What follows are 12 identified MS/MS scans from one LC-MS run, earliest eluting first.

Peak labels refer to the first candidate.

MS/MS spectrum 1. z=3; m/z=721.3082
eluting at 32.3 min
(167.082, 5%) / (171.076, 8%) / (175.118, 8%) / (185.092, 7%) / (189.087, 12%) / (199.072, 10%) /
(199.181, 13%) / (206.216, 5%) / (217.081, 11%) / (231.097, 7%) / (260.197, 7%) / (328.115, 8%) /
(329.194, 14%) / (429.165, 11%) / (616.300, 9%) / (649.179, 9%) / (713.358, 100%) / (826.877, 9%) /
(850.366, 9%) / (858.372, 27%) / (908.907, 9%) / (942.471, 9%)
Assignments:
y7: 713.358
y15++: 858.372
y3: 329.194
a2: 189.087
b4-H2O: 429.165
b2: 217.081
b2-H2O: 199.072
y6: 616.300
y16++: 908.907
y9: 942.471
b3-H2O: 328.115
y1: 175.118
internal PS: 185.092
internal ET: 231.097
internal PS-H2O: 167.082
Proposed sequence: ESETPNDHYM(ox)TQPSAEGPR
Estimated confidence: high, 90%

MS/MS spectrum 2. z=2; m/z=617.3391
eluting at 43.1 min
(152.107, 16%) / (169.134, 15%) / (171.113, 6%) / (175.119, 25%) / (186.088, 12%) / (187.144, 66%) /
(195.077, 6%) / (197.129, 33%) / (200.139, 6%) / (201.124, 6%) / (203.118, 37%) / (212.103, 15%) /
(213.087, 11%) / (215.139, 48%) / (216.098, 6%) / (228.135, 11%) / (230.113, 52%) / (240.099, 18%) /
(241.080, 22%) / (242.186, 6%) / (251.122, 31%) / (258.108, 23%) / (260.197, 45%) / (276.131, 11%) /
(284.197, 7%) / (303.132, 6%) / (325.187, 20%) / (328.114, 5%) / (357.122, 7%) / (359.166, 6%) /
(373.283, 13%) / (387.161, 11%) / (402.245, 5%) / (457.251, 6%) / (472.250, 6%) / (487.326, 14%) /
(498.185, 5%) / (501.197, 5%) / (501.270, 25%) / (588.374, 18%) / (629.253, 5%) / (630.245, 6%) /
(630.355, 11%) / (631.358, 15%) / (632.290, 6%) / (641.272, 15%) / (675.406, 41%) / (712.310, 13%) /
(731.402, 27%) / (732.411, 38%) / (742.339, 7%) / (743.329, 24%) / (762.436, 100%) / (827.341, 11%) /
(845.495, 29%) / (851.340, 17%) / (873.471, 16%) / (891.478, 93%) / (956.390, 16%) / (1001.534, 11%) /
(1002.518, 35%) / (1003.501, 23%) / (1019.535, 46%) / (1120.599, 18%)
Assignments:
y7: 762.436
y8: 891.478
a2: 187.144
internal TQ: 230.113
b2: 215.139
y9: 1019.535
y2: 260.197
y6: 675.406
y9-NH3: 1002.518
b2-H2O: 197.129
y9-H2O++: 501.270
internal QE: 258.108
b3-H2O: 325.187
y5: 588.374
internal QE-H2O: 240.099
y10: 1120.599
y8-H2O: 873.471
internal TQ-H2O: 212.103
y4: 487.326
y3: 373.283
internal NI: 228.135
y9-H2O: 1001.534
internal NI-CO: 200.139
internal TN: 216.098
internal STN: 303.132
y2-H2O: 242.186
Proposed sequence: LTQESSTNIIK
Estimated confidence: very high, 99%

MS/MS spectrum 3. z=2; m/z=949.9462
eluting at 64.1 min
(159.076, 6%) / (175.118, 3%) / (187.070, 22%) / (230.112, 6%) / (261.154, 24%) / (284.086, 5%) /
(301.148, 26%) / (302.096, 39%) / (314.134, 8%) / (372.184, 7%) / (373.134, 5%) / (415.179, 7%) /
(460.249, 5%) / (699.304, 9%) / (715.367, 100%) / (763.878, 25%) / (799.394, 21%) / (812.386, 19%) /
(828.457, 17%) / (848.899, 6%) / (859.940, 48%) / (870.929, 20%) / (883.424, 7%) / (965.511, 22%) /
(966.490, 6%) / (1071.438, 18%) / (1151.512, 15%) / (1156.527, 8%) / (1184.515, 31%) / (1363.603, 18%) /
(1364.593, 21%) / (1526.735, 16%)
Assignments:
y7: 715.367
b3: 302.096
b11: 1184.515
y14++: 763.878
y2: 261.154
b2: 187.070
y9: 965.511
y15++: 799.394
b10: 1071.438
y8: 828.457
y14: 1526.735
internal PTDTFH: 699.304
a11: 1156.527
internal PTD: 314.134
y3-NH3: 372.184
internal PTDT: 415.179
a2: 159.076
internal SAA: 230.112
b4: 373.134
b3-H2O: 284.086
y4: 460.249
Proposed sequence: GEDAPTDTFHIPSAAQNK
Estimated confidence: high, 90%

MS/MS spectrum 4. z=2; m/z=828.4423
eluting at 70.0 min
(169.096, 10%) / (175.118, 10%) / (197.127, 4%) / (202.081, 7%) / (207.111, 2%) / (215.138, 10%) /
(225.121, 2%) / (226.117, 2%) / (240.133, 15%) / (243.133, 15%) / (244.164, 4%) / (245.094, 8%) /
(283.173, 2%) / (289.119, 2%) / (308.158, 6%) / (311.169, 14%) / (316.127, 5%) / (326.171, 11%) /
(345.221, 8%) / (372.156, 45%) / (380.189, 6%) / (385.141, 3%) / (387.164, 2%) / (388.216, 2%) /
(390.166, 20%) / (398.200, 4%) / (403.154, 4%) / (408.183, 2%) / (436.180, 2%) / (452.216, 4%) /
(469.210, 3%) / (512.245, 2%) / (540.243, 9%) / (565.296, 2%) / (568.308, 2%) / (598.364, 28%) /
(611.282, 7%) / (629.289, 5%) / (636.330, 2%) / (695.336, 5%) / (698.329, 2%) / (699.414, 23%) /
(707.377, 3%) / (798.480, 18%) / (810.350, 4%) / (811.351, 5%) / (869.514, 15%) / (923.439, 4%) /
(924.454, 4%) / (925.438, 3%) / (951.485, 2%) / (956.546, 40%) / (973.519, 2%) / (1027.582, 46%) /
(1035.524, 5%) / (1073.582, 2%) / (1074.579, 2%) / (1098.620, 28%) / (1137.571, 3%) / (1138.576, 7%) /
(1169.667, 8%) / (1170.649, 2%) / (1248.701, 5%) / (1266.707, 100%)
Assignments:
y14: 1266.707
y11: 1027.582
b3-H2O: 372.156
y10: 956.546
y6: 598.364
y12: 1098.620
y7: 699.414
b3: 390.166
y8: 798.480
y9: 869.514
internal PAA: 240.133
b2: 243.133
internal PAAA: 311.169
b3-CH4SO: 326.171
a2: 215.138
y1: 175.118
internal PA: 169.096
b5-H2O: 540.243
internal M(ox)P: 245.094
y13: 1169.667
y3: 345.221
b6-H2O: 611.282
b6: 629.289
y14-H2O: 1248.701
internal PAAAS: 398.200
y15++: 707.377
b4-H2O: 469.210
b7-CH4SO: 636.330
b6-CH4SO: 565.296
internal M(ox)PAA: 387.164
b2-H2O: 225.121
Proposed sequence: ELM(ox)PAAASAVTPGVGLR
Estimated confidence: very high, 99%

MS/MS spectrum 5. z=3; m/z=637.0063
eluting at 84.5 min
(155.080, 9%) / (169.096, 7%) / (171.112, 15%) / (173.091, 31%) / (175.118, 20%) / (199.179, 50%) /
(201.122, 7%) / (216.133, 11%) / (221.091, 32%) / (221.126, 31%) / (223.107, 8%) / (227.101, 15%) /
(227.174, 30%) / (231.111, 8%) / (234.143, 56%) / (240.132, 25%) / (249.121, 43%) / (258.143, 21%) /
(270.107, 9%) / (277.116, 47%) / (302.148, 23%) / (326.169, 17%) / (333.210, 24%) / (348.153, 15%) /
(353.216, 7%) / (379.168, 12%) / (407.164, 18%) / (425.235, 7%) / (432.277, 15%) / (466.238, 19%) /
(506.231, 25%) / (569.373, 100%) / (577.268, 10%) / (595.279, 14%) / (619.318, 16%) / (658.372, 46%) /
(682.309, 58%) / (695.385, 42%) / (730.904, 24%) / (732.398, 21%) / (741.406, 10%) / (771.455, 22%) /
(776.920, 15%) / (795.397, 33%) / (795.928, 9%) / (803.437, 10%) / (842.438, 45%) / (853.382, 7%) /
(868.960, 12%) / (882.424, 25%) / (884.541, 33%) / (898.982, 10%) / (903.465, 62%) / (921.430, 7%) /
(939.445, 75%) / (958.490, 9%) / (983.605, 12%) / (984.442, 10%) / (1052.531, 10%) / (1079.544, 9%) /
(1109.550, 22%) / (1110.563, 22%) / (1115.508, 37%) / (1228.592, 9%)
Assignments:
y2: 234.143
y6: 658.372
y13++: 695.385
y8: 884.541
b2: 173.091
internal PGDHV: 506.231
y14++: 730.904
y3: 333.210
b3-H2O: 302.148
y7: 771.455
internal PGDH: 407.164
internal PEV: 326.169
internal PGDHVI: 619.318
internal FEA: 348.153
y4: 432.277
y9: 983.605
y16++: 868.960
y2-H2O: 216.133
b2-H2O: 155.080
internal PGD: 270.107
internal PEVV: 425.235
Proposed sequence: ATFEAPGDHVILPEVVSK
Estimated confidence: very high, 99%

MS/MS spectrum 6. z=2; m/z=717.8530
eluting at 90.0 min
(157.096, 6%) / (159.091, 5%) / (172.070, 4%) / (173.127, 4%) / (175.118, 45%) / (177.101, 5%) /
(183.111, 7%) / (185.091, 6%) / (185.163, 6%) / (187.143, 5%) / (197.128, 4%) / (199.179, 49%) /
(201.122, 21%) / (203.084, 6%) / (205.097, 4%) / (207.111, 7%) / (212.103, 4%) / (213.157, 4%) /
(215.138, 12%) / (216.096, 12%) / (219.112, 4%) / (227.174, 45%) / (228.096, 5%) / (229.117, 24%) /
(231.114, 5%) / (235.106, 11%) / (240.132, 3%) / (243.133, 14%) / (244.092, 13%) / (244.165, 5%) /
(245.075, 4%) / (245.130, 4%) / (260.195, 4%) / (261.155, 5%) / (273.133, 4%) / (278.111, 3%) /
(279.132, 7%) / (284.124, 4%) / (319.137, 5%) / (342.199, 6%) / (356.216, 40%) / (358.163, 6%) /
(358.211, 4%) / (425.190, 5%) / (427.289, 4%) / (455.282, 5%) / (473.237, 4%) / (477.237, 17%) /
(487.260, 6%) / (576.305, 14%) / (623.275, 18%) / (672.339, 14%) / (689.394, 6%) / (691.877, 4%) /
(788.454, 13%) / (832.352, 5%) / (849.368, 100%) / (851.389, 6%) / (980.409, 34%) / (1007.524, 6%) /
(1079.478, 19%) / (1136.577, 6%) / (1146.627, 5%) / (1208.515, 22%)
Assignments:
y7: 849.368
a2: 199.179
b2: 227.174
y1: 175.118
b3: 356.216
y8: 980.409
internal EV: 229.117
y10: 1208.515
internal EV-CO: 201.122
y9: 1079.478
y5: 623.275
internal LE: 243.133
internal LE-CO: 215.138
internal LEV: 342.199
internal VM: 231.114
internal GF-CO: 177.101
b4: 455.282
y7++: 425.190
internal GF: 205.097
internal PEG: 284.124
internal ED: 245.075
a4: 427.289
internal LEVM: 473.237
Proposed sequence: LLEVMPEGFEDR
Estimated confidence: very high, 99%

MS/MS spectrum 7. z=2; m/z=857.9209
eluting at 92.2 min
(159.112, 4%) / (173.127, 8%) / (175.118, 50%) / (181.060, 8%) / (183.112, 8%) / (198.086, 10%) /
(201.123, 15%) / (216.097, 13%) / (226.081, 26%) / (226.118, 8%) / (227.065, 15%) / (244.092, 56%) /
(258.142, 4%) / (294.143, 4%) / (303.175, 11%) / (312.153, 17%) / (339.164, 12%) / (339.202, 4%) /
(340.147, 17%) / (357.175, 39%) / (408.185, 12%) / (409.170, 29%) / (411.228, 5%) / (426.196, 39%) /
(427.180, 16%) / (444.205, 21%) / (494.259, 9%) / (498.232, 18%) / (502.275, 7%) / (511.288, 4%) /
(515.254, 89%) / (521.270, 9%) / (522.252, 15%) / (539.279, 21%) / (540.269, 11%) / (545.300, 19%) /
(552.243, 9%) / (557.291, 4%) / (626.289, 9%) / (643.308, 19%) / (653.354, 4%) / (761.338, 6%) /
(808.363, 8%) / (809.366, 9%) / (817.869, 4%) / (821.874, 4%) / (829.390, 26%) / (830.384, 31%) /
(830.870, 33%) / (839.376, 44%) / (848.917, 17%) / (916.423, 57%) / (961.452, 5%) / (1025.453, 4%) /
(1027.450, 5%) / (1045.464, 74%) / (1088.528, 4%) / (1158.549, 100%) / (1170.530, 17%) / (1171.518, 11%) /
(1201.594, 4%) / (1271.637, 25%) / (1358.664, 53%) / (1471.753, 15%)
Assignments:
y9: 1158.549
y4: 515.254
y8: 1045.464
y7: 916.423
b2: 244.092
y11: 1358.664
y1: 175.118
b4-H2O: 426.196
b3: 357.175
y6: 829.390
b2-H2O: 226.081
y10: 1271.637
b4: 444.205
b5-H2O: 539.279
y5: 643.308
y4-NH3: 498.232
b3-NH3: 340.147
precursor-H2O++: 848.917
b4-NH3: 427.180
internal IS: 201.123
y12: 1471.753
b2-NH3: 227.065
a2: 216.097
b3-H2O: 339.164
b5-NH3: 540.269
y5-NH3: 626.289
internal IS-H2O: 183.112
internal QP: 226.118
internal IS-CO: 173.127
y8-H2O: 1027.450
b6-NH3: 653.354
b5: 557.291
Proposed sequence: QDISIIESWQPQDR
Estimated confidence: very high, 99%

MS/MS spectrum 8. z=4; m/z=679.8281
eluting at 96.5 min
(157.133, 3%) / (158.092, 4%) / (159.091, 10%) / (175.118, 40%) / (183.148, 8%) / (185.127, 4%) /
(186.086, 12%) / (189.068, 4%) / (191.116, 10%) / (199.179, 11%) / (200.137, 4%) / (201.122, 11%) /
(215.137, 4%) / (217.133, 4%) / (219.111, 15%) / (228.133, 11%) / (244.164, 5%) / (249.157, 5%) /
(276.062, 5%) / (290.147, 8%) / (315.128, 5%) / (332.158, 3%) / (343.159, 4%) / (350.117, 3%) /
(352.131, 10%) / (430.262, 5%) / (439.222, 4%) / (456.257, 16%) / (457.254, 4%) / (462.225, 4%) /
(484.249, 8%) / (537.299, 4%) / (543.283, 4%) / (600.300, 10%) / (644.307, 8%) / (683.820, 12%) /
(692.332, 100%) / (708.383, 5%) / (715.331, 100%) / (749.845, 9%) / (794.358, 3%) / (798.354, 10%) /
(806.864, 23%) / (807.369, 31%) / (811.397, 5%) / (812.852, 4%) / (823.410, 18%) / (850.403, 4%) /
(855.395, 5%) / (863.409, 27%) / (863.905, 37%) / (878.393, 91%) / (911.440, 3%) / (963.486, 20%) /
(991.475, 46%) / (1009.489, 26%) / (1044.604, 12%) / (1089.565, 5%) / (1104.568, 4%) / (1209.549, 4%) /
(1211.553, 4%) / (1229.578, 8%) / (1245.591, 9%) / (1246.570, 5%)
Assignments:
b7: 715.331
y12++: 692.332
b8: 878.393
b9: 991.475
y1: 175.118
y15++ iso1: 863.905
y14++ iso1: 807.369
y15++: 863.409
y14++: 806.864
a9: 963.486
b4: 456.257
y12-NH3++: 683.820
internal LN: 228.133
y14-NH3++: 798.354
b6: 600.300
y13++: 749.845
y8++: 484.249
y2: 290.147
y7: 811.397
internal LN-CO: 200.137
a8: 850.403
y1-NH3: 158.092
internal AL: 185.127
y4: 462.225
b5: 543.283
b10: 1104.568
b4-NH3: 439.222
internal LND: 343.159
y16-NH3++: 911.440
internal AL-CO: 157.133
y7-NH3: 794.358
Proposed sequence: RALDSGDYLLNDPFGDRFTTTADR
Estimated confidence: very high, 99%

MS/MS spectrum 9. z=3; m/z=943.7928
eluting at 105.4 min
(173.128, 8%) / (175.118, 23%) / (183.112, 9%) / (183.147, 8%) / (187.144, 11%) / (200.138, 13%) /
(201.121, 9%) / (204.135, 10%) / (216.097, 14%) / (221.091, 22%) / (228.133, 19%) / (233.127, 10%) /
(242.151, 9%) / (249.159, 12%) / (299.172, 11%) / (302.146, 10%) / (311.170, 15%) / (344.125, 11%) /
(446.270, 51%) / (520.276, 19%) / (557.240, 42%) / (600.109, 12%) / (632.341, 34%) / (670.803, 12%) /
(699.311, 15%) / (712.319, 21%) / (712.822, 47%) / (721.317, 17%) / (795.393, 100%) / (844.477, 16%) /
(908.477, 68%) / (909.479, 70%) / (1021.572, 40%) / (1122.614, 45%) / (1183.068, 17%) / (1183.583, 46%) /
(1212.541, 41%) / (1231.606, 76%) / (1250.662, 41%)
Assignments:
y7: 795.393
y22++: 1231.606
y8 iso1: 909.479
y8: 908.477
y4: 446.270
y10: 1122.614
y11: 1250.662
y9: 1021.572
y6: 632.341
y1: 175.118
b2: 221.091
internal VQ: 228.133
y21++: 1183.068
internal SQ: 216.097
internal VQ-CO: 200.138
internal GFP: 302.146
internal VT-H2O: 183.112
internal VT: 201.121
internal VT-CO: 173.128
Proposed sequence: YGFPPSQAAHTC(cam)YVQTLLYADAVTR
Estimated confidence: high, 90%

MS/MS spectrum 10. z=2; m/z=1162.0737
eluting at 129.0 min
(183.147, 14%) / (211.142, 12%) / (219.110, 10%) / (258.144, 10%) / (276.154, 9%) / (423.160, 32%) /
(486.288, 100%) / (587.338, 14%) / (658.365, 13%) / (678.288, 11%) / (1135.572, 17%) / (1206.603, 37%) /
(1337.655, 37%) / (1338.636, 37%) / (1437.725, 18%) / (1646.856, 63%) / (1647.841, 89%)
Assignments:
y4: 486.288
y15: 1646.856
y11: 1206.603
y12: 1337.655
y10: 1135.572
y5: 587.338
internal PI-CO: 183.147
y6: 658.365
internal PI: 211.142
b2: 219.110
y2-H2O: 258.144
y2: 276.154
Proposed sequence: FAESGANPIVMAGFSWATPLEK
Estimated confidence: high, 90%

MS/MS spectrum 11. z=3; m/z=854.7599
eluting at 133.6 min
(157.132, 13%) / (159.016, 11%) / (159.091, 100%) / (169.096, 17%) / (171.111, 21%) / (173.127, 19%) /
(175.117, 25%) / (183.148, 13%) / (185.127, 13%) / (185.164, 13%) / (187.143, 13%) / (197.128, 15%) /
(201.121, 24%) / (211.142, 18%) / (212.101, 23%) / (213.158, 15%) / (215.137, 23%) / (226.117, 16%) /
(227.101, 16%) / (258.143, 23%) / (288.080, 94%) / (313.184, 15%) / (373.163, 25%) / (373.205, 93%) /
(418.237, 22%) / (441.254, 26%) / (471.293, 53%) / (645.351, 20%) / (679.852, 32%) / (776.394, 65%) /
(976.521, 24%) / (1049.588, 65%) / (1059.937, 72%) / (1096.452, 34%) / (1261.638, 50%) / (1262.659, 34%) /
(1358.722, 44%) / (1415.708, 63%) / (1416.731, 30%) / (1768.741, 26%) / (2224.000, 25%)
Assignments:
Imm-W: 159.091
b3: 288.080
y7: 776.394
y14: 1415.708
y12: 1261.638
y13: 1358.722
y13++: 679.852
y1: 175.117
y9: 976.521
y4: 418.237
y6: 645.351
Proposed sequence: DGDIVAGFWSVGPPTSSIMNLAATR
Estimated confidence: high, 90%

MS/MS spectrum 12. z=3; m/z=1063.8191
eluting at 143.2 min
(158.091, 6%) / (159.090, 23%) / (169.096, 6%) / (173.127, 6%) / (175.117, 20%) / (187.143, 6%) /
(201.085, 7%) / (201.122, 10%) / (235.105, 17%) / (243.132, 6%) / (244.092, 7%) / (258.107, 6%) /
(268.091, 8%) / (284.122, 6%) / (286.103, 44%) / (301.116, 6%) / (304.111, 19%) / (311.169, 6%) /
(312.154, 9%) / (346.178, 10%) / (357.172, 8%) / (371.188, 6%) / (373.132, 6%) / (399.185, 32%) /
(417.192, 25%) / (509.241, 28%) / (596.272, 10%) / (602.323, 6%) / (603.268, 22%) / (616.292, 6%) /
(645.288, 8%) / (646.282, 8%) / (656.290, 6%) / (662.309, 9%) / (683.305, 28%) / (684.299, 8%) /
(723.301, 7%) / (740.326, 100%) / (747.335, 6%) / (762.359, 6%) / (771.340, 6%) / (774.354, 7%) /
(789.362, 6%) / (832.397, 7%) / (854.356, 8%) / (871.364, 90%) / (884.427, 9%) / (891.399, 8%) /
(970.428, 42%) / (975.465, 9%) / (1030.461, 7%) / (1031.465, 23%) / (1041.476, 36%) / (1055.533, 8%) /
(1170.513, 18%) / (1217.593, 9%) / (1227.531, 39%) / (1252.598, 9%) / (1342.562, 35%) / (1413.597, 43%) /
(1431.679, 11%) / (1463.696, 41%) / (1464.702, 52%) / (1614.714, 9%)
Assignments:
y7: 740.326
y8: 871.364
b3-H2O: 286.103
y14: 1413.597
y9: 970.428
y12: 1227.531
y10: 1041.476
y13: 1342.562
b4-H2O: 399.185
y4: 509.241
y6: 683.305
b4: 417.192
Imm-W: 159.090
b5: 603.268
y1: 175.117
b3: 304.111
y11: 1170.513
y5: 596.272
internal SI: 201.122
y3: 346.178
internal LADG: 357.172
b9-H2O: 1030.461
y7-NH3: 723.301
internal ADG: 244.092
internal AE: 201.085
y1-NH3: 158.091
b6-H2O: 771.340
b6: 789.362
internal GEA: 258.107
internal ADGE: 373.132
internal SI-CO: 173.127
Proposed sequence: DSTIWWTSAAESIQSLADGEAVMGSSYNGR
Estimated confidence: very high, 99%

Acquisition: enzyme=trypsin. Acquisition was done on Q Exactive.